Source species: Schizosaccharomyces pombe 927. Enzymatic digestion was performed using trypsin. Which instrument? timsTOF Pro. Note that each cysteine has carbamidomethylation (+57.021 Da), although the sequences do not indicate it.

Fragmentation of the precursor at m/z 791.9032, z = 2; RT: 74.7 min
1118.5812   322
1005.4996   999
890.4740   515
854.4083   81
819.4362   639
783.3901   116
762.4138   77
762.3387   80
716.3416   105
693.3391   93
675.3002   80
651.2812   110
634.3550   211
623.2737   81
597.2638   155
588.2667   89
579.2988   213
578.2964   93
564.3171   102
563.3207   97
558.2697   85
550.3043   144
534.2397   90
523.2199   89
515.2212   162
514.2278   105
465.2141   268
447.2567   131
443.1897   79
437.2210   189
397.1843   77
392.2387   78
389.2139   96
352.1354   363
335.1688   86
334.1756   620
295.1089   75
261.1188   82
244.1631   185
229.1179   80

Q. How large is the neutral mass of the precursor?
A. The neutral mass is 1581.792 Da, from (m/z − 1.00728) × 2.

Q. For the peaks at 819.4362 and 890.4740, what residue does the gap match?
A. Between the peaks lies a gap of 71.0378, matching alanine (A), for which the residue mass is 71.0371.

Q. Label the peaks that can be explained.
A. [(244.1631, "y2 +PK"), (563.3207, "y5 +ATF"), (634.3550, "y6 +A"), (762.4138, "y7 +Q"), (819.4362, "y8 +G"), (890.4740, "y9 +A"), (1005.4996, "y10 +D"), (1118.5812, "y11 +I"), (334.1756, "b3 +LGY"), (465.2141, "b4 +M"), (578.2964, "b5 +I"), (437.2210, "y9-NH3++"), (550.3043, "a5"), (783.3901, "precursor-NH3++"), (229.1179, "internal ID"), (295.1089, "internal YM"), (523.2199, "internal YMID")]

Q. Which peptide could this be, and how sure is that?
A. LGYMIDAGQAATFPK
Match confidence: confident

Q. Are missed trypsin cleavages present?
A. No missed cleavages.